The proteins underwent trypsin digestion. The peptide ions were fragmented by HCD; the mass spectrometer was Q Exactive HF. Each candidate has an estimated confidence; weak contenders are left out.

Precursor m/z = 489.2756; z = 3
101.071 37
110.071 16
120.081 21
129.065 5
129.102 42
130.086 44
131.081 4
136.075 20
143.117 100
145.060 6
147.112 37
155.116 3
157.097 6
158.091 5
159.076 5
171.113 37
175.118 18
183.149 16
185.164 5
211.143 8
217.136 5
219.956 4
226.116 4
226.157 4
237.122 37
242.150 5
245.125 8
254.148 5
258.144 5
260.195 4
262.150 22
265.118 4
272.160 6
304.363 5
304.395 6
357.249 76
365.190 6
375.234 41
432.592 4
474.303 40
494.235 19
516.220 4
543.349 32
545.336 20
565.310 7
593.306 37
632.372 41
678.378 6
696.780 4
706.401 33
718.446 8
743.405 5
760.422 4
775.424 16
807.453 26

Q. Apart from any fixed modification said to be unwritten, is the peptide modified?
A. No, nothing to report.

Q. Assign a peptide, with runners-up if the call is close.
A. GGLHEVIQSAVISR
Certainty: 99%
Close rivals: -

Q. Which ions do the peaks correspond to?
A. 375.234: y3, 632.372: y6, 474.303: y4, 101.071: Q immonium, 593.306: b6, 706.401: b7, 262.150: y2, 545.336: y5, 494.235: b5, 175.118: y1, 110.071: H immonium, 245.125: y2-NH3, 565.310: a6, 365.190: b4, 158.091: y1-NH3, 258.144: SAV internal, 743.405: y7-NH3, 760.422: y7